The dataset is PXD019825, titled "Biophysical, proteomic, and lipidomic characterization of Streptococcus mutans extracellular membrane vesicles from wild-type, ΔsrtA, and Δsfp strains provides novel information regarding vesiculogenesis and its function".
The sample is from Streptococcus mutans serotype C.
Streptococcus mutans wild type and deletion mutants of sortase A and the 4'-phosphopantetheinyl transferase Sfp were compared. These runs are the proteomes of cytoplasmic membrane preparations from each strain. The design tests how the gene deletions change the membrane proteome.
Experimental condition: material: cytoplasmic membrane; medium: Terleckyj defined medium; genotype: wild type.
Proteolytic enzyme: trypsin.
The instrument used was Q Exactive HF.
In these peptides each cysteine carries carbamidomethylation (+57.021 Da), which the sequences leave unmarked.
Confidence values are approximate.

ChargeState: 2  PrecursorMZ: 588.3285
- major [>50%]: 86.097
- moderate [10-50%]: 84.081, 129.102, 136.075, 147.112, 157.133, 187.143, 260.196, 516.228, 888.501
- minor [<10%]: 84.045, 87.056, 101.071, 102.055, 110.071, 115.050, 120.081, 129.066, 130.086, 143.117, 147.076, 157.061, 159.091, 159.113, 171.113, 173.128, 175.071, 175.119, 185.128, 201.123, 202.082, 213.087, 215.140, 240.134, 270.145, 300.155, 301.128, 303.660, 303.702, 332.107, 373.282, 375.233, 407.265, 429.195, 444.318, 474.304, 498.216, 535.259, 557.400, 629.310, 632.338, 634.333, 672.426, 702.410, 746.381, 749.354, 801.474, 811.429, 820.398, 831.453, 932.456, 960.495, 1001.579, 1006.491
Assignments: imm(E-H2O) (84.045) | imm(K-NH3) (84.081) | imm(L/I) (86.097) | imm(E) (102.055) | y1-H2O (129.102) | y1-NH3 (130.086) | a2 (147.076) | y1 (147.112) | b2-H2O (157.061) | IA-CO internal (157.133) | SI-CO internal (173.128) | b2 (175.071) | IA internal (185.128) | SI internal (201.123) | y2 (260.196) | b3-H2O (270.145) | DIA internal (300.155) | SED internal (332.107) | y3 (373.282) | EDIA internal (429.195) | y4 (444.318) | y5 (557.400) | y6 (672.426) | y7 (801.474) | y8 (888.501) | y9 (1001.579)
Proposed peptides: {"SSISEDIAIIK": 0.99}
Elemental formula: C51H90N12O19; Share of listed intensity explained: 60%; Order taken from the database: none